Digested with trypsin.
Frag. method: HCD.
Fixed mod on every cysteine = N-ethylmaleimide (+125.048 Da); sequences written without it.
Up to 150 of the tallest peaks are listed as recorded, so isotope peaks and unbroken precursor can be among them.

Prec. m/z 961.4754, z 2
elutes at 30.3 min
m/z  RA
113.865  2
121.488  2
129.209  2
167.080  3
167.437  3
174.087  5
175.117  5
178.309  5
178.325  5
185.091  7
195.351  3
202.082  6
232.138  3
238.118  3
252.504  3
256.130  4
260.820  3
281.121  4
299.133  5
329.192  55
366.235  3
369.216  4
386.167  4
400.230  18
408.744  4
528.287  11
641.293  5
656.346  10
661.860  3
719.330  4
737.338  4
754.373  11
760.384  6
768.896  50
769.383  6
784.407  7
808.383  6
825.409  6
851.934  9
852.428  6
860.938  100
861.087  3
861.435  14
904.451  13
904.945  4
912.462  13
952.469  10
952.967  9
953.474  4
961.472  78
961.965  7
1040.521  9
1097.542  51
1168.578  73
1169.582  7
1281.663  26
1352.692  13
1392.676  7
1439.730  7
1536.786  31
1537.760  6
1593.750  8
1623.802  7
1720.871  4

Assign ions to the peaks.
175.117 = y1 +R, 232.138 = y2 +G, 329.192 = y3 +P, 400.230 = y4 +A, 528.287 = y5 +Q, 656.346 = y6 +Q, 784.407 = y7 +Q, 912.462 = y8 +Q, 1040.521 = y9 +Q, 1097.542 = y10 +G, 1168.578 = y11 +A, 1281.663 = y12 +I, 1352.692 = y13 +A, 1439.730 = y14 +S, 1536.786 = y15 +P, 768.896 = y15(2+), 1623.802 = y16 +S, 1720.871 = y17 +P, 860.938 = y17(2+), 904.451 = y18(2+) +S, 202.082 = b2 +NS, 299.133 = b3 +P, 386.167 = b4 +S, 641.293 = b7 +PSA, 754.373 = b8 +I, 825.409 = b9 +A, 1593.750 = b16, 760.384 = y15-NH3(2+), 851.934 = y17-H2O(2+), 281.121 = b3-H2O, 737.338 = b8-NH3, 808.383 = b9-NH3, 174.087 = a2, 952.469 = precursor-H2O(2+), 961.472 = precursor(2+), 167.080 = int SP-H2O, 185.091 = int SP, 238.118 = int PSA-H2O, 256.130 = int PSA, 861.435 = y17(2+) isotope, 904.945 = y18(2+) isotope, 952.967 = precursor-H2O(2+) isotope, 953.474 = precursor-H2O(2+) 2nd isotope, 1169.582 = y11 isotope

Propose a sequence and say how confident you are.
NSPSPSAIAGQQQQQAPGR
Probability: 0.99

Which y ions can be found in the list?
y1, y2, y3, y4, y5, y6, y7, y8, y9, y10, y11, y12, y13, y14, y15, y16, y17 and y18.